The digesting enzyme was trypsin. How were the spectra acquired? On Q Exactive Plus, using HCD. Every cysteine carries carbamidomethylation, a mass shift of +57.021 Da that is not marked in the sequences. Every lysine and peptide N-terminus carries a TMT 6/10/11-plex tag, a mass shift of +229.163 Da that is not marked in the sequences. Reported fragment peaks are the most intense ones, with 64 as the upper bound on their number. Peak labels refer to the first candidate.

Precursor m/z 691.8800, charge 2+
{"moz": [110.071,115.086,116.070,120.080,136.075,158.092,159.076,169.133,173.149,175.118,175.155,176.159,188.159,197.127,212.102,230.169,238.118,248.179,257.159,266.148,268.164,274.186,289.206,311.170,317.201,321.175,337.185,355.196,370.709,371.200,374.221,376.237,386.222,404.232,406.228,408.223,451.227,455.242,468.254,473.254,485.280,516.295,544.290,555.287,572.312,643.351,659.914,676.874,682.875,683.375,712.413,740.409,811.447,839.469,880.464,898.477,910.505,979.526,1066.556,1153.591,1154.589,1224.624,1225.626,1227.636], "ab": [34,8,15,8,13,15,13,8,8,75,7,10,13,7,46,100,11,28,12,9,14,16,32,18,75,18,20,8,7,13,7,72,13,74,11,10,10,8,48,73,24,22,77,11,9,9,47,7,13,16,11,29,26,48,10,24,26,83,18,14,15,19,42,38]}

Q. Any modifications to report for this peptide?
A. Affirmative: dehydration on S3.

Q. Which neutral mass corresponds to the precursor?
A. That works out to 1381.745 Da: (m/z − 1.00728) × 2.

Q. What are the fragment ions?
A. 175.118 is y1 | 274.186 is y2 | 485.280 is y4 | 572.312 is y5 | 643.351 is y6 | 839.469 is y8 | 910.505 is y9 | 979.526 is y10 | 1066.556 is y11 | 317.201 is b1 | 404.232 is b2 | 473.254 is b3 | 544.290 is b4 | 740.409 is b6 | 811.447 is b7 | 898.477 is b8 | 158.092 is y1-NH3 | 257.159 is y2-NH3 | 371.200 is y3-NH3 | 468.254 is y4-NH3 | 555.287 is y5-NH3 | 386.222 is b2-H2O | 455.242 is b3-H2O | 880.464 is b8-H2O | 289.206 is a1 | 376.237 is a2 | 516.295 is a4 | 712.413 is a6 | 682.875 is p-H2O^2+ | 159.076 is internal AS | 169.133 is internal PV-CO | 197.127 is internal PV | 212.102 is internal PN | 238.118 is internal S[Dehydrated]AP | 268.164 is internal APV | 311.170 is internal PNV | 337.185 is internal S[Dehydrated]APV | 355.196 is internal PVAS | 230.169 is whole tag | 683.375 is p-H2O^2+ 13C

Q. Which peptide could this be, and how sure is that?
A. SSS[Dehydrated]APVASPNVR (confidence 90%)

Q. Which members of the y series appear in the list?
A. y1, y2, y4, y5, y6, y8, y9, y10 and y11.

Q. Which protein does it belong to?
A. Pyruvate carboxylase, mitochondrial (Pc, Q05920), residues 19 to 30 (other genes whose proteins hold it: 1).

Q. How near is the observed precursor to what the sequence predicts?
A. Theoretical m/z 691.8831; mass error -4.5 ppm.